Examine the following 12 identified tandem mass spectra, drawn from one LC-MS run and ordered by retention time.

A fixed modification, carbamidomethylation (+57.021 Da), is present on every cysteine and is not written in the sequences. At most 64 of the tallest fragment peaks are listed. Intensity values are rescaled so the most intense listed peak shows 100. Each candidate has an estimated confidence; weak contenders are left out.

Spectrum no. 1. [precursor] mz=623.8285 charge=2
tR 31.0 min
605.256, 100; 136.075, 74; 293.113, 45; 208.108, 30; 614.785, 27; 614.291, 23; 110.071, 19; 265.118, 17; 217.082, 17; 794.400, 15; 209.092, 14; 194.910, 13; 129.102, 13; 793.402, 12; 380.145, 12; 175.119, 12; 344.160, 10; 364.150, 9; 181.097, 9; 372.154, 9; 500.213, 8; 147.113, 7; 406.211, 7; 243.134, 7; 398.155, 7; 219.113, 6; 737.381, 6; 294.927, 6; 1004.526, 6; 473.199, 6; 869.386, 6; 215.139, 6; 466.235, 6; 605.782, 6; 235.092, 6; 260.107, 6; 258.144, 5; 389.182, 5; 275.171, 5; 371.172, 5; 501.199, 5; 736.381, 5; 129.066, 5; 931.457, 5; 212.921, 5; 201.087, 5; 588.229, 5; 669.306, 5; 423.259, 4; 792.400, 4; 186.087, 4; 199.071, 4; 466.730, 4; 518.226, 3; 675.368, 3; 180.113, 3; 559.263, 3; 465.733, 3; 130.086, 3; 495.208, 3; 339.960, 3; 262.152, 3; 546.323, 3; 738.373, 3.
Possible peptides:
- LEETVEAAKEK (90%)
Modifications: none; Share of listed intensity explained: 8%; Bonds covered: 4 of 10; Order taken from the database: L1-E2, E3-V5, A7-E10
Peak assignments: 129.102 (y1-H2O); 130.086 (y1-NH3); 147.113 (y1); 215.139 (a2); 243.134 (b2); 258.144 (y2-H2O); 546.323 (y5); 675.368 (y6); 1004.526 (y9)

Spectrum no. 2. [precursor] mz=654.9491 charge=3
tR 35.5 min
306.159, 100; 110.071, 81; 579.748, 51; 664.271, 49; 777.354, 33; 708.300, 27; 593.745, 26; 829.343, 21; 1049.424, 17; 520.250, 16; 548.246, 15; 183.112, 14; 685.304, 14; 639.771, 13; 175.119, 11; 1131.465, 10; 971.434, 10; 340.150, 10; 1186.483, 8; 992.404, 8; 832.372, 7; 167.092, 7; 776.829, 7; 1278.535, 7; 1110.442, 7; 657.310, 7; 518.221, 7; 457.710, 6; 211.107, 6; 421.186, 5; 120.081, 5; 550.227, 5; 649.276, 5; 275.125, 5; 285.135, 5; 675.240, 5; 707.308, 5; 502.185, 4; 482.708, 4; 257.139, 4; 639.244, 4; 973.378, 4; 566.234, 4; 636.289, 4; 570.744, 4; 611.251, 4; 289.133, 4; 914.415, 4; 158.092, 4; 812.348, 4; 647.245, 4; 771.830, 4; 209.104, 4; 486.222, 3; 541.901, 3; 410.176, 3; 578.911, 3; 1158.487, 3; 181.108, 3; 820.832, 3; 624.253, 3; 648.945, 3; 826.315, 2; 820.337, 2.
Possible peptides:
- [Gln->pyro-Glu]-QVEAHHFCGHINEDMR (99%)
Modifications: cyclisation to pyroglutamate on the N-terminus; Share of listed intensity explained: 85%; Bonds covered: 14 of 15; Order taken from the database: Q1-V2
Peak assignments: 110.071 (imm. H); 120.081 (imm. F); 158.092 (y1-NH3); 175.119 (y1); 181.108 (int(AH-CO)); 183.112 (a2); 209.104 (int(AH)); 211.107 (b2); 257.139 (int(HF-CO)); 275.125 (int(HH)); 285.135 (int(HF)); 289.133 (y2-NH3); 306.159 (y2); 340.150 (b3); 421.186 (y3); 457.710 (y7^2); 486.222 (y8^2); 502.185 (int(HFCG)); 520.250 (a5); 541.901 (y13^3); 548.246 (b5); 550.227 (y4); 566.234 (y9^2); 593.745 (b10^2); 639.771 (y10^2); 647.245 (y5-NH3); 648.945 (p-H2O^3); 649.276 (p-NH3^3); 657.310 (a6); 664.271 (y5); 685.304 (b6); 707.308 (b12^2); 708.300 (y11^2); 771.830 (b13^2); 776.829 (y12^2); 777.354 (y6); 812.348 (y13^2); 820.337 (b14-H2O^2); 820.832 (b14-NH3^2); 829.343 (b14^2); 832.372 (b7); 914.415 (y7); 971.434 (y8); 992.404 (b8); 1049.424 (b9); 1131.465 (y9); 1158.487 (a10); 1186.483 (b10); 1278.535 (y10)

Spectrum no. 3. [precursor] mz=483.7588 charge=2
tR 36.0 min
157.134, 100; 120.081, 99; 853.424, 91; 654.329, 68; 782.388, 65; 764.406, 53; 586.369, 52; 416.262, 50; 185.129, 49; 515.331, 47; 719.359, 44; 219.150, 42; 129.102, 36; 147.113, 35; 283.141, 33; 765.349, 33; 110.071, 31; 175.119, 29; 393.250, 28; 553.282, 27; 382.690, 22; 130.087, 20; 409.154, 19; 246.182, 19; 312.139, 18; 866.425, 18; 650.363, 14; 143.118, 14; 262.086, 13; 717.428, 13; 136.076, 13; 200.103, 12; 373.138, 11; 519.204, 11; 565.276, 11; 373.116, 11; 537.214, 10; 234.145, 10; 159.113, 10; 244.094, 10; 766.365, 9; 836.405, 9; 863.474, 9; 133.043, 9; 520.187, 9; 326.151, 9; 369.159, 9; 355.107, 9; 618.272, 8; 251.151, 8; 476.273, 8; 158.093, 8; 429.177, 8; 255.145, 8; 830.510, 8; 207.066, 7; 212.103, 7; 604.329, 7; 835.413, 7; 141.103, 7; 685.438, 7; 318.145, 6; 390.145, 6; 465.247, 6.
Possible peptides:
- LAQTCFVK (99%)
Modifications: only the fixed ones; Share of listed intensity explained: 50%; Bonds covered: 7 of 7; Order taken from the database: none
Peak assignments: 120.081 (imm. F); 129.102 (y1-H2O); 130.087 (y1-NH3); 133.043 (imm. C(cam)); 147.113 (y1); 157.134 (a2); 185.129 (b2); 200.103 (int(AQ)); 246.182 (y2); 262.086 (int(TC)); 382.690 (y6-H2O^2); 390.145 (int(QTC)); 393.250 (y3); 409.154 (int(TCF)); 537.214 (int(QTCF)); 553.282 (y4); 654.329 (y5); 782.388 (y6); 835.413 (y7-H2O); 836.405 (y7-NH3); 853.424 (y7)
Probable co-eluting peptide: VFDQEISK, 2+, precursor 483.25. Ions: 234.145 (y2); 476.273 (y4); 604.329 (y5); 719.359 (y6); 866.425 (y7)

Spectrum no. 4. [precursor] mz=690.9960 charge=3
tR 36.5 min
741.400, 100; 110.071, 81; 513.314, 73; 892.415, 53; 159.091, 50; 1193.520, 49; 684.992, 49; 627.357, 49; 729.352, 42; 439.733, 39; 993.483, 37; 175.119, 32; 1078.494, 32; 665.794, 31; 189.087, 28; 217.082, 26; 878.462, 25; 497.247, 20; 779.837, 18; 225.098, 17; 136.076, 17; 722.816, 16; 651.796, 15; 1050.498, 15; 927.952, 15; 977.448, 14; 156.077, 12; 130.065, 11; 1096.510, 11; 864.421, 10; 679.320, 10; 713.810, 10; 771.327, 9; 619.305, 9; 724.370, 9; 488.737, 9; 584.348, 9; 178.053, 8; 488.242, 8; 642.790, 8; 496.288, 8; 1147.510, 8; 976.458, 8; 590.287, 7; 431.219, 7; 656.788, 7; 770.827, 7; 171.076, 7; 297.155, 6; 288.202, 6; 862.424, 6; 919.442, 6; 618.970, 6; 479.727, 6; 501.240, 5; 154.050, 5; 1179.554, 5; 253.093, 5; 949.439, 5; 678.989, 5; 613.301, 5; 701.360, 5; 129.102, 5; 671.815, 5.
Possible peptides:
- SEAGRVEYWDHNNPQIR (99%)
Modifications: none; Share of listed intensity explained: 87%; Bonds covered: 11 of 16; Order taken from the database: S1-E2, A3-R5, V6-E7, P14-Q15
Peak assignments: 110.071 (imm. H); 136.076 (imm. Y); 159.091 (imm. W); 175.119 (y1); 189.087 (a2); 217.082 (b2); 225.098 (int(DH-CO)); 253.093 (int(DH)); 288.202 (y2); 431.219 (y7-NH3^2); 439.733 (y7^2); 488.242 (y8-H2O^2); 488.737 (y8-NH3^2); 496.288 (y4-NH3); 497.247 (y8^2); 501.240 (b5); 513.314 (y4); 590.287 (y9^2); 618.970 (y15^3); 619.305 (y15^3 13C); 627.357 (y5); 656.788 (b11-H2O^2); 665.794 (b11^2); 671.815 (y10^2); 684.992 (p-H2O^3); 701.360 (a7); 713.810 (b12-H2O^2); 722.816 (b12^2); 724.370 (y6-NH3); 729.352 (b7); 741.400 (y6); 770.827 (b13-H2O^2); 771.327 (b13-NH3^2); 779.837 (b13^2); 864.421 (a8); 878.462 (y7); 892.415 (b8); 919.442 (y15-NH3^2); 927.952 (y15^2); 976.458 (y8-NH3); 993.483 (y8); 1050.498 (a9); 1078.494 (b9); 1179.554 (y9); 1193.520 (b10)

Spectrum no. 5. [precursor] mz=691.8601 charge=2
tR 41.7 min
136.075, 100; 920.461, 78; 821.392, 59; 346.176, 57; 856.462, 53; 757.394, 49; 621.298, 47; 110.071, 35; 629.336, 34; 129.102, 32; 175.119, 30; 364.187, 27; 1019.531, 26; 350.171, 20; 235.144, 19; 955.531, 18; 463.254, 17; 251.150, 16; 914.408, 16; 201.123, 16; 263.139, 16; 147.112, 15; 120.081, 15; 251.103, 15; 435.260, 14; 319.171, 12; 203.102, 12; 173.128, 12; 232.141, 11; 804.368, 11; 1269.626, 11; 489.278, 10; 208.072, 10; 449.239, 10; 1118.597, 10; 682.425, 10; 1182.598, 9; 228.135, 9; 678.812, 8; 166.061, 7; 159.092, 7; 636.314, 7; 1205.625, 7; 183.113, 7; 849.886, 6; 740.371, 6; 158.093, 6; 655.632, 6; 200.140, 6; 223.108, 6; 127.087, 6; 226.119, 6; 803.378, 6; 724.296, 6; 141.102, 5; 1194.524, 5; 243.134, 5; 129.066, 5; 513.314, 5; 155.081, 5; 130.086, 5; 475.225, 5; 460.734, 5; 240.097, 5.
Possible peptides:
- ISYVVQGM[Oxidation]GISGR (99%)
Modifications: oxidation on M8; Share of listed intensity explained: 72%; Bonds covered: 10 of 12; Order taken from the database: Q6-G7, G9-I10
Peak assignments: 136.075 (imm. Y); 158.093 (y1-NH3); 173.128 (a2); 175.119 (y1); 183.113 (b2-H2O); 200.140 (int(VQ-CO)); 201.123 (b2); 223.108 (int(SY-CO)); 228.135 (int(VQ)); 232.141 (y2); 235.144 (int(YV-CO)); 251.103 (int(SY)); 263.139 (int(YV)); 319.171 (y3); 346.176 (b3-H2O); 350.171 (int(SYV)); 364.187 (b3); 435.260 (a4); 449.239 (int(SYVV)); 460.734 (y9^2); 463.254 (b4); 489.278 (y5); 629.336 (y7-CH4SO); 636.314 (y6); 757.394 (y8-CH4SO); 803.378 (y8-H2O); 804.368 (y8-NH3); 821.392 (y8); 856.462 (y9-CH4SO); 920.461 (y9); 955.531 (y10-CH4SO); 1019.531 (y10); 1118.597 (y11-CH4SO); 1182.598 (y11); 1205.625 (y12-CH4SO); 1269.626 (y12)

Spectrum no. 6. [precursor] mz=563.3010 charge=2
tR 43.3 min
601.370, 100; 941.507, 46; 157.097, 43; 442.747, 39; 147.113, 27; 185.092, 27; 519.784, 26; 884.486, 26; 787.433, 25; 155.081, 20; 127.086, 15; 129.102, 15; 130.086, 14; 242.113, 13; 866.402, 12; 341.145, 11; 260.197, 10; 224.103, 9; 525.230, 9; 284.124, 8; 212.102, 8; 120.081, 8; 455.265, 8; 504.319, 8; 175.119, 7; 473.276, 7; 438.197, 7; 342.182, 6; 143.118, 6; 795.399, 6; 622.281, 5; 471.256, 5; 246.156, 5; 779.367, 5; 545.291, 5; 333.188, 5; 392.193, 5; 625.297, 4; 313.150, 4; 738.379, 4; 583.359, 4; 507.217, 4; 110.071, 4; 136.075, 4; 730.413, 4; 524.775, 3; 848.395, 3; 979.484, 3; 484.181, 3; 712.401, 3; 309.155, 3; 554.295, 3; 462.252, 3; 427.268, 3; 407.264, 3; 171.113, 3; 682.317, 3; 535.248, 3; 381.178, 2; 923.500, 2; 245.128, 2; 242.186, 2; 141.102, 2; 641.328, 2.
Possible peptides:
- SPGPGEPPFIK (99%)
Modifications: none; Share of listed intensity explained: 87%; Bonds covered: 10 of 10; Order taken from the database: none
Peak assignments: 120.081 (imm. F); 127.086 (int(PG-CO)); 129.102 (y1-H2O); 130.086 (y1-NH3); 147.113 (y1); 155.081 (int(PG)); 157.097 (a2); 185.092 (b2); 212.102 (int(GPG)); 224.103 (b3-H2O); 242.113 (b3); 242.186 (y2-H2O); 245.128 (int(PF)); 260.197 (y2); 284.124 (int(PGE)); 309.155 (int(PGPG)); 341.145 (int(GPGE)); 342.182 (int(PPF)); 381.178 (int(PGEP)); 407.264 (y3); 438.197 (int(PGPGE)); 442.747 (y8^2); 455.265 (int(PPFI)); 462.252 (y9-H2O^2); 471.256 (y9^2); 504.319 (y4); 507.217 (b6-H2O); 519.784 (y10^2); 525.230 (b6); 535.248 (int(PGPGEP)); 554.295 (p-H2O^2); 601.370 (y5); 622.281 (b7); 625.297 (int(PGEPPF)); 712.401 (y6-H2O); 730.413 (y6); 787.433 (y7); 848.395 (b9-H2O); 866.402 (b9); 884.486 (y8); 923.500 (y9-H2O); 941.507 (y9); 979.484 (b10)

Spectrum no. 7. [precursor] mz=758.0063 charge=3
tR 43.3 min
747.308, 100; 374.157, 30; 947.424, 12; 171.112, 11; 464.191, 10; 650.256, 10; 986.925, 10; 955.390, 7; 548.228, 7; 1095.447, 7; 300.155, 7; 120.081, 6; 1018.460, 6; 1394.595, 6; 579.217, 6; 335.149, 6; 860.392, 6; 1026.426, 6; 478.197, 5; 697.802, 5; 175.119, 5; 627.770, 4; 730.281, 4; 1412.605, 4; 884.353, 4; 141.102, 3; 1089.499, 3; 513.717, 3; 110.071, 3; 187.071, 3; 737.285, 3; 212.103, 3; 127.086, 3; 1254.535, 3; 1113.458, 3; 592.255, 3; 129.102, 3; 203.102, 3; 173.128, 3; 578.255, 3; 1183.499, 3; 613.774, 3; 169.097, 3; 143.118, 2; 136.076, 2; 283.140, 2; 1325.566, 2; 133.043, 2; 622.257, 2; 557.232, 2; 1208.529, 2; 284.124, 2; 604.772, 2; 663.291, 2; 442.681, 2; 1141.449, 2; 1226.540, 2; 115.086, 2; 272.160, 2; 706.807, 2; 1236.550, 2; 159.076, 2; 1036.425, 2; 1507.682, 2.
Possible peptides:
- LGEPGQSHDDFAASLPADECR (99%)
Modifications: only the fixed ones; Share of listed intensity explained: 79%; Bonds covered: 13 of 20; Order taken from the database: L1-G2, P4-D10
Peak assignments: 110.071 (imm. H); 120.081 (imm. F); 133.043 (imm. C(cam)); 141.102 (int(PA-CO)); 143.118 (a2); 159.076 (int(AS)); 169.097 (int(PA)); 171.112 (b2); 175.119 (y1); 187.071 (int(GE)); 272.160 (a3); 283.140 (int(PGQ)); 284.124 (int(GEP)); 300.155 (b3); 335.149 (y2); 374.157 (y6^2); 464.191 (y3); 579.217 (y4); 592.255 (b11^2); 622.257 (int(PGQSHD)); 627.770 (b12^2); 650.256 (y5); 663.291 (b13^2); 697.802 (b14-H2O^2); 706.807 (b14^2); 730.281 (y6-NH3); 747.308 (y6); 860.392 (y7); 947.424 (y8); 986.925 (y18^2); 1018.460 (y9); 1036.425 (b10); 1089.499 (y10); 1183.499 (b11); 1226.540 (a12); 1254.535 (b12); 1325.566 (b13); 1394.595 (b14-H2O); 1412.605 (b14); 1507.682 (b15-H2O)

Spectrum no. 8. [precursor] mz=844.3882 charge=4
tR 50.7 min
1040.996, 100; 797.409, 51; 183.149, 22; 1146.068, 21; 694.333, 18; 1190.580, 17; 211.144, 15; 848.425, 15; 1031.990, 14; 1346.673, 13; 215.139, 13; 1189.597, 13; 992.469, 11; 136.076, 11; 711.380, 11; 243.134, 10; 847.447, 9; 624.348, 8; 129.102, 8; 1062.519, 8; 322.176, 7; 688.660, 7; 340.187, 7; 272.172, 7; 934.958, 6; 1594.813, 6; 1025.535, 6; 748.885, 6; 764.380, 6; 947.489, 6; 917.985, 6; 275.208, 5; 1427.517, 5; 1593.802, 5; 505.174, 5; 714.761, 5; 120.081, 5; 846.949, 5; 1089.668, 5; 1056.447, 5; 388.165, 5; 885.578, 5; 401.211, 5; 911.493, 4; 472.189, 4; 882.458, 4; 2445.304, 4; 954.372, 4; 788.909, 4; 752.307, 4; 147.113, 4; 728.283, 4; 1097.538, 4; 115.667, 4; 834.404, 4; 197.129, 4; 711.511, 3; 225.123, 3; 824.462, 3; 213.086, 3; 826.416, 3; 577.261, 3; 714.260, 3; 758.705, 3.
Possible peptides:
- YDKTDESDENDDLAAVPSCCGFSSPLLIKK (90%)
Modifications: only the fixed ones; Share of listed intensity explained: 27%; Bonds covered: 13 of 29; Order taken from the database: Y1-E6, S7-D8, E9-D12, S18-C20, G21-F22, P25-I28
Peak assignments: 120.081 (imm. F); 129.102 (y1-H2O); 136.076 (imm. Y); 147.113 (y1); 275.208 (y2); 711.511 (y6); 714.260 (b12^2); 714.761 (b12^2 13C); 748.885 (y13^2); 752.307 (b6); 788.909 (y14-NH3^2); 797.409 (y14^2); 846.949 (y15^2); 847.447 (y15^2 13C); 882.458 (y16^2); 885.578 (y8); 917.985 (y17^2); 954.372 (b8); 1089.668 (y10); 1427.517 (b12); 1593.802 (y14); 1594.813 (y14 13C)

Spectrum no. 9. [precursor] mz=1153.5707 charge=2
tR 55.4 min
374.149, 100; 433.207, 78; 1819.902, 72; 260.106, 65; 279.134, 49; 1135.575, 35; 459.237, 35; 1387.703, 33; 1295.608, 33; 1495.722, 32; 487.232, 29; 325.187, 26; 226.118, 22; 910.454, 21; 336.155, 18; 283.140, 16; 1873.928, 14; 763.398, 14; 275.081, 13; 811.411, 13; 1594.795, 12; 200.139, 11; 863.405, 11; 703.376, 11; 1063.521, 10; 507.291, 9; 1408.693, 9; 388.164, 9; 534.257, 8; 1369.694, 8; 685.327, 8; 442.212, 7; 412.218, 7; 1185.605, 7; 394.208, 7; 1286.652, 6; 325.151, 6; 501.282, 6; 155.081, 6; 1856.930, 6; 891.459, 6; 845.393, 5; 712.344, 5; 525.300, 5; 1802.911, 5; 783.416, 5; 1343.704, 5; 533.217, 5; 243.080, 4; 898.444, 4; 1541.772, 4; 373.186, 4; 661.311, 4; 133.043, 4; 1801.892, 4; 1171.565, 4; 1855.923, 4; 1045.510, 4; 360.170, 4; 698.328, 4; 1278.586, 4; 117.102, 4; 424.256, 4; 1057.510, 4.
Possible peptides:
- VCNIPQVSICPFQKTTPGPY (99%)
Modifications: only the fixed ones; Share of listed intensity explained: 81%; Bonds covered: 14 of 19; Order taken from the database: V1-C2, P5-Q6, P11-F12, K14-T15, P19-Y20
Peak assignments: 133.043 (imm. C(cam)); 155.081 (int(PG)); 226.118 (int(PQ)); 260.106 (b2); 275.081 (int(CN)); 279.134 (y2); 325.187 (int(NIP)); 336.155 (y3); 373.186 (int(PFQ)); 374.149 (b3); 388.164 (int(CNI)); 412.218 (int(PQVS)); 433.207 (y4); 459.237 (a4); 487.232 (b4); 501.282 (int(PFQK)); 525.300 (int(PQVSI)); 533.217 (int(CPFQ)); 534.257 (y5); 703.376 (int(PFQKTT)); 712.344 (b6); 763.398 (y7); 783.416 (a7); 811.411 (b7); 891.459 (y8); 898.444 (b8); 910.454 (y16^2); 1135.575 (y10); 1171.565 (b10); 1278.586 (y11-NH3); 1295.608 (y11); 1408.693 (y12); 1495.722 (y13); 1594.795 (y14); 1801.892 (y16-H2O); 1819.902 (y16); 1855.923 (b16-H2O); 1856.930 (b16-H2O 13C); 1873.928 (b16)

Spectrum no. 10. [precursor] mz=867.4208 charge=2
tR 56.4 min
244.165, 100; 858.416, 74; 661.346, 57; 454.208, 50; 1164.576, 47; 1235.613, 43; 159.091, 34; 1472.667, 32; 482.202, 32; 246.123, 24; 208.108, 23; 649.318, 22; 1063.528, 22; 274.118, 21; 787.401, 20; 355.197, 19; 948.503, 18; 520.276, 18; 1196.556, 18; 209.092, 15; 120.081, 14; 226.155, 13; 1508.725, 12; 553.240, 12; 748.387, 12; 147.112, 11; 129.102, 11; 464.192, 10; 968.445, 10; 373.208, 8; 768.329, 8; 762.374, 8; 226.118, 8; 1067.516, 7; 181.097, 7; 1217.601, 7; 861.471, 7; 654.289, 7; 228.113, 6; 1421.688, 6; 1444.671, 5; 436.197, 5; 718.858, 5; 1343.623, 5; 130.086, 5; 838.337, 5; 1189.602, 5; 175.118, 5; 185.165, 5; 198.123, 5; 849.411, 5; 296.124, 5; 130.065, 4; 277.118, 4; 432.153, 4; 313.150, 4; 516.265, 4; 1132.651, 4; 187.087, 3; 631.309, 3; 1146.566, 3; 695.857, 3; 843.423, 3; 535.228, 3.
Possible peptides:
- QPSWATDSLVEFEPK (99%)
Modifications: none; Share of listed intensity explained: 77%; Bonds covered: 13 of 14; Order taken from the database: Q1-P2
Peak assignments: 120.081 (imm. F); 129.102 (y1-H2O); 130.086 (y1-NH3); 147.112 (y1); 159.091 (imm. W); 198.123 (a2); 208.108 (b2-H2O); 209.092 (b2-NH3); 226.118 (b2); 226.155 (y2-H2O); 244.165 (y2); 246.123 (int(SW-CO)); 274.118 (int(SW)); 277.118 (int(EF)); 296.124 (b3-NH3); 313.150 (b3); 355.197 (y3-H2O); 373.208 (y3); 482.202 (b4-NH3); 520.276 (y4); 553.240 (b5-NH3); 631.309 (y5-H2O); 649.318 (y5); 654.289 (b6-NH3); 748.387 (y6); 768.329 (b7-H2O); 858.416 (p-H2O^2); 861.471 (y7); 948.503 (y8); 968.445 (b9-H2O); 1063.528 (y9); 1067.516 (b10-H2O); 1146.566 (y10-H2O); 1164.576 (y10); 1196.556 (b11-H2O); 1217.601 (y11-H2O); 1235.613 (y11); 1343.623 (b12-H2O); 1421.688 (y12); 1472.667 (b13-H2O); 1508.725 (y13)

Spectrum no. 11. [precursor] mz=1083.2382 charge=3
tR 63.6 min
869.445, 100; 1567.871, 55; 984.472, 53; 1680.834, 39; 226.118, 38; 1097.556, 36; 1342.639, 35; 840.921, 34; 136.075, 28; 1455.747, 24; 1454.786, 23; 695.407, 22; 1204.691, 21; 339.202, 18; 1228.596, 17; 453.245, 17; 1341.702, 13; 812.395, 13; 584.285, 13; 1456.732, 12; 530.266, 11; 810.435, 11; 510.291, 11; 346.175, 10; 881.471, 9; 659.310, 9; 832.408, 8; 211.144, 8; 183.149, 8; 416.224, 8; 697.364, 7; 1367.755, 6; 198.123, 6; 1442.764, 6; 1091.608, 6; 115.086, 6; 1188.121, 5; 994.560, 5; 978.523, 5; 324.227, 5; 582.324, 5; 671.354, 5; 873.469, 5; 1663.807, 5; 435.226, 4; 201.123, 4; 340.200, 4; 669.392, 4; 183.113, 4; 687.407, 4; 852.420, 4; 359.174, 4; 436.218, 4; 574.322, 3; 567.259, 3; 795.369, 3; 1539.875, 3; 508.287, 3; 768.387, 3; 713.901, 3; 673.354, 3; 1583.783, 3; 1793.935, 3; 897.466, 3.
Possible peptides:
- VTYPIIADPNKEIIPQLNMIDPIENGPSR (99%)
Modifications: none; Share of listed intensity explained: 83%; Bonds covered: 17 of 28; Order taken from the database: V1-T2, P4-I5, A7-D8, P9-E12, Q16-L17, P22-I23, G26-R29
Peak assignments: 136.075 (imm. Y); 183.113 (b2-H2O); 183.149 (int(PI-CO)); 198.123 (int(PQ-CO)); 201.123 (b2); 211.144 (int(PI)); 226.118 (int(PQ)); 324.227 (int(PII)); 339.202 (int(IPQ)); 340.200 (int(PNK)); 346.175 (b3-H2O); 359.174 (int(LNM)); 416.224 (y4); 435.226 (y8^2); 453.245 (int(PQLN)); 510.291 (int(PIIAD)); 530.266 (y5); 574.322 (b5); 582.324 (int(PNKEI)); 584.285 (int(PQLNM)); 659.310 (y6); 669.392 (b6-H2O); 671.354 (b12^2); 687.407 (b6); 695.407 (int(PNKEII)); 697.364 (int(PQLNMI)); 832.408 (y15-NH3^2); 840.921 (y15^2); 852.420 (y8-NH3); 869.445 (y8); 873.469 (b8); 897.466 (y16^2); 984.472 (y9); 1097.556 (y10); 1188.121 (y21^2); 1228.596 (y11); 1341.702 (b12); 1342.639 (y12); 1442.764 (y26^2); 1454.786 (b13); 1539.875 (a14); 1567.871 (b14); 1583.783 (y14); 1663.807 (y15-NH3); 1680.834 (y15)

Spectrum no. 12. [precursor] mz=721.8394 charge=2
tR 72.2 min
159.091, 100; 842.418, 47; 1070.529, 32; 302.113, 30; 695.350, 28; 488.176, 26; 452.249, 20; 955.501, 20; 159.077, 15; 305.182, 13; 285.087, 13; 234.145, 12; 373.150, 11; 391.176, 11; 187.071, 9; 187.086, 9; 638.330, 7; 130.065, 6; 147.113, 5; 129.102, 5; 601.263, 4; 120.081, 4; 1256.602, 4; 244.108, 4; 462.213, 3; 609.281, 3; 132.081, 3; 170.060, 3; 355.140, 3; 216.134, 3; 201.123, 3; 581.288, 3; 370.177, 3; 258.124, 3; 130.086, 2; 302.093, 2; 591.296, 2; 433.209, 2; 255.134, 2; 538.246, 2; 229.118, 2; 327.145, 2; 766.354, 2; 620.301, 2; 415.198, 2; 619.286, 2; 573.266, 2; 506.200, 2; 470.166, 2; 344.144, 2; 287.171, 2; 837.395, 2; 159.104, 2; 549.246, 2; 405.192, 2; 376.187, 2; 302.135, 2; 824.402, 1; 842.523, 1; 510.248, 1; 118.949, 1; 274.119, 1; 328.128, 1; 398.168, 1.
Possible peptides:
- DAWDIFGWFASK (99%)
Modifications: none; Share of listed intensity explained: 86%; Bonds covered: 10 of 11; Order taken from the database: D1-A2
Peak assignments: 120.081 (imm. F); 129.102 (y1-H2O); 130.086 (y1-NH3); 147.113 (y1); 159.077 (a2); 159.091 (imm. W); 187.071 (b2); 201.123 (int(DI-CO)); 216.134 (y2-H2O); 229.118 (int(DI)); 234.145 (y2); 244.108 (int(GW)); 258.124 (int(AW)); 274.119 (int(WD-CO)); 287.171 (y3-H2O); 302.113 (int(WD)); 305.182 (y3); 355.140 (b3-H2O); 373.150 (b3); 376.187 (int(DIF)); 391.176 (int(FGW)); 405.192 (int(WFA)); 415.198 (int(WDI)); 433.209 (int(DIFG)); 452.249 (y4); 462.213 (int(GWFA)); 470.166 (b4-H2O); 488.176 (b4); 538.246 (int(FGWF)); 573.266 (a5); 601.263 (b5); 638.330 (y5); 695.350 (y6); 824.402 (y7-H2O); 842.418 (y7); 955.501 (y8); 1070.529 (y9); 1256.602 (y10)

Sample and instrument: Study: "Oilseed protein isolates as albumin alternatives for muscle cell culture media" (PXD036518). Experimental condition: organism: Brassica napus; material: rapeseed protein isolate; extract: alkaline extraction, acid precipitation, soluble at pH 7.2, ultrafiltration 3 kDa. Proteolytic enzyme: trypsin. Fragment spectra were generated by HCD and measured on Orbitrap Exploris 480.